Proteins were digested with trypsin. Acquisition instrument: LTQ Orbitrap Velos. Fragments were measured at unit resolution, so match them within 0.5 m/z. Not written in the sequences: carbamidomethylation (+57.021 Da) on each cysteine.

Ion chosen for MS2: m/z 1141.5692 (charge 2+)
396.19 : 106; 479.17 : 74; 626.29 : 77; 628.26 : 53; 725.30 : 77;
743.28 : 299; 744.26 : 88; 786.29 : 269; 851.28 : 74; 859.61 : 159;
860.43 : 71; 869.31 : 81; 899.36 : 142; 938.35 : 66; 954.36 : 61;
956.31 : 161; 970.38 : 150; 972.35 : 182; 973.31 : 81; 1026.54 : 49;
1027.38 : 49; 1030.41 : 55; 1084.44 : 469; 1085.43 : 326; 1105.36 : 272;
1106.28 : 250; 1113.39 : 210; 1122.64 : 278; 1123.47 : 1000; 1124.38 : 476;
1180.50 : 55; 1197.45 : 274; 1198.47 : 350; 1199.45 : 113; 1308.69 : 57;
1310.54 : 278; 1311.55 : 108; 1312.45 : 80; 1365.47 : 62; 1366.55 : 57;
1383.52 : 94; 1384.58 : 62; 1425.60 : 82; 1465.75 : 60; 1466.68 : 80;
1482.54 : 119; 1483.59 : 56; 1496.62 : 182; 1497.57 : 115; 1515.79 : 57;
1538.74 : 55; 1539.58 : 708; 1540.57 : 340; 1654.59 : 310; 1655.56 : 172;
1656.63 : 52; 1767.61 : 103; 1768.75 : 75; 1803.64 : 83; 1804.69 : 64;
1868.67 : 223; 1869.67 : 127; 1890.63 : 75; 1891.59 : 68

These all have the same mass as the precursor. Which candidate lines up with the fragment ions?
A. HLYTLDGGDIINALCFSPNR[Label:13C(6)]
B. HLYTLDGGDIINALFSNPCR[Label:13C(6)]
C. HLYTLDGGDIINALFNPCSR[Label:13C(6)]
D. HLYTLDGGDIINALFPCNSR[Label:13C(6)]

Candidate A: HLYTLDGGDIINALCFSPNR[Label:13C(6)].

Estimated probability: 0.99
Identified fragments: 479.17 (y4), 626.29 (y5), 786.29 (y6), 899.36 (y7), 970.38 (y8), 1084.44 (y9), 1197.45 (y10), 1310.54 (y11), 1425.60 (y12), 1482.54 (y13), 1539.58 (y14), 1654.59 (y15), 1767.61 (y16), 1868.67 (y17), 628.26 (b5), 743.28 (b6), 972.35 (b9), 1198.47 (b11), 1383.52 (b13), 1496.62 (b14), 1803.64 (b16), 1465.75 (y13-17), 396.19 (b3-18), 725.30 (b6-18), 954.36 (b9-18), 1365.47 (b13-18), 744.26 (b6 13C), 973.31 (b9 13C), 1199.45 (b11 13C), 1311.55 (y11 13C), 1384.58 (b13 13C), 1483.59 (y13 13C), 1497.57 (b14 13C), 1540.57 (y14 13C), 1655.56 (y15 13C), 1768.75 (y16 13C), 1804.69 (b16 13C), 1869.67 (y17 13C)